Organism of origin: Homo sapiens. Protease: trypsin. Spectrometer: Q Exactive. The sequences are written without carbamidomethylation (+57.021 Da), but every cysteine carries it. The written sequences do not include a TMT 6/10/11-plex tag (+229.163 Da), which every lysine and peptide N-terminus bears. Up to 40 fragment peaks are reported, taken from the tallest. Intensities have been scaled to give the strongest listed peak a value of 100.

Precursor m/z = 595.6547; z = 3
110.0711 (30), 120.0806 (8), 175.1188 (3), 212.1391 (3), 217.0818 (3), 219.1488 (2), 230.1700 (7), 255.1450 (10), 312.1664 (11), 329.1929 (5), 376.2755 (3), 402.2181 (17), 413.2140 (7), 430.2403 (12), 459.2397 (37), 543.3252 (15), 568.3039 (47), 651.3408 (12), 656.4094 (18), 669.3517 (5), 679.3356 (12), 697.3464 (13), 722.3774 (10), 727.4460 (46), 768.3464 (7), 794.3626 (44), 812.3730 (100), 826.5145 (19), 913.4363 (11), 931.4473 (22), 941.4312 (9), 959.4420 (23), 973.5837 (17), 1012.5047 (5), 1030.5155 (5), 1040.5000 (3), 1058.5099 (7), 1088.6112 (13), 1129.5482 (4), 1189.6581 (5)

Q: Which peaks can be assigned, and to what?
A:
- y1, 175.1188
- y3, 329.1929
- y4, 430.2403
- y5, 543.3252
- y6, 656.4094
- y7, 727.4460
- y8, 826.5145
- y9, 973.5837
- y10, 1088.6112
- y11, 1189.6581
- b2, 402.2181
- b3, 459.2397
- b5, 697.3464
- b6, 812.3730
- b7, 959.4420
- b8, 1058.5099
- b9, 1129.5482
- y2-NH3, 255.1450
- y3-NH3, 312.1664
- y4-NH3, 413.2140
- b5-H2O, 679.3356
- b6-H2O, 794.3626
- b7-H2O, 941.4312
- b8-H2O, 1040.5000
- b11-H2O++, 669.3517
- a7, 931.4473
- a8, 1030.5155
- internal TD, 217.0818
- imm(H), 110.0711
- imm(F), 120.0806
- intact tag, 230.1700

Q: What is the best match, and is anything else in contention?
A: GDGHTDFVALLTGPR
Probability correct: 99%